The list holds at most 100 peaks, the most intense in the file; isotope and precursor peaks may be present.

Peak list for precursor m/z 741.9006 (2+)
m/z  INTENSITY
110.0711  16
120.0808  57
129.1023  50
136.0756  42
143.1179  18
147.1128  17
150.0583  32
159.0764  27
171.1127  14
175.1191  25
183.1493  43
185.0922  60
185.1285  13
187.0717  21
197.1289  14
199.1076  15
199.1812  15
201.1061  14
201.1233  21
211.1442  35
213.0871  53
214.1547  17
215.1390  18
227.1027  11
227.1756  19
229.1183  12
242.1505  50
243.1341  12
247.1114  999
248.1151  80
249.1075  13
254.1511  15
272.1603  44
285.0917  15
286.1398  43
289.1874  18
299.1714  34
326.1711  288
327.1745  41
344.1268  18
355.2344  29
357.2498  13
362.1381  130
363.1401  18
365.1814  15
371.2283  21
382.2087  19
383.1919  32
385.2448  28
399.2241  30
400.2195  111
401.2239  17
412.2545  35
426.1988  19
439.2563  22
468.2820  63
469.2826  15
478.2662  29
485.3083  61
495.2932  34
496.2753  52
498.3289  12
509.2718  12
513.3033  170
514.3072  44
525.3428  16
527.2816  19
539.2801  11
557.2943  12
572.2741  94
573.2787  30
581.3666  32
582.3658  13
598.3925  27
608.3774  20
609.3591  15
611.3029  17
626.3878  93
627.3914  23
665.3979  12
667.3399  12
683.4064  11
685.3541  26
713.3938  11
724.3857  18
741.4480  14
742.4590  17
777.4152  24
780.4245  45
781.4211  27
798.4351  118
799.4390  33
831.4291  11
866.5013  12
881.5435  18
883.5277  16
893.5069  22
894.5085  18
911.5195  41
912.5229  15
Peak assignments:
y1 150.0583
y2 247.1114
y3 362.1381
y5 572.2741
y6 685.3541
b2 159.0764
b3 272.1603
b4 400.2195
b5 513.3033
b6 626.3878
b7 683.4064
b8 798.4351
b9 911.5195
y3-H2O 344.1268
b3-H2O 254.1511
b4-H2O 382.2087
b4-NH3 383.1919
b5-H2O 495.2932
b5-NH3 496.2753
b6-H2O 608.3774
b6-NH3 609.3591
b7-H2O 665.3979
b8-H2O 780.4245
b9-H2O 893.5069
a5 485.3083
a6 598.3925
a9 883.5277
int GL-CO 143.1179
int GL 171.1127
int IP-CO 183.1493
int DP-CO 185.0922
int LI-CO 199.1812
int DI-CO 201.1233
int IP 211.1442
int DP 213.0871
int LQ-CO 214.1547
int LI 227.1756
int DI 229.1183
int LQ 242.1505
int IGD 286.1398
int GLQ 299.1714
int DIP 326.1711
int LQL 355.2344
int LIGD 399.2241
int GLQL 412.2545
int DIPL 439.2563
y2 isotope 248.1151
int DIP isotope 327.1745
y3 isotope 363.1401
b4 isotope 401.2239
b5 isotope 514.3072
y5 isotope 573.2787
b6 isotope 627.3914
b8-H2O isotope 781.4211
b8 isotope 799.4390
b9-H2O isotope 894.5085
b9 isotope 912.5229
Assignment: TGLQLIGDIPLDPM, 0.99
Modifications: none
Share of listed intensity explained: 80%
Cleavages seen: 11 of 13
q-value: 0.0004
Precursor neutral mass: 1481.787 Da
Peptide ends: one end was not made by the enzyme
Order taken from the database: T1-G2, P10-L11

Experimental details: Protease: trypsin. The instrument was Orbitrap Exploris 480, and the fragmentation method was HCD.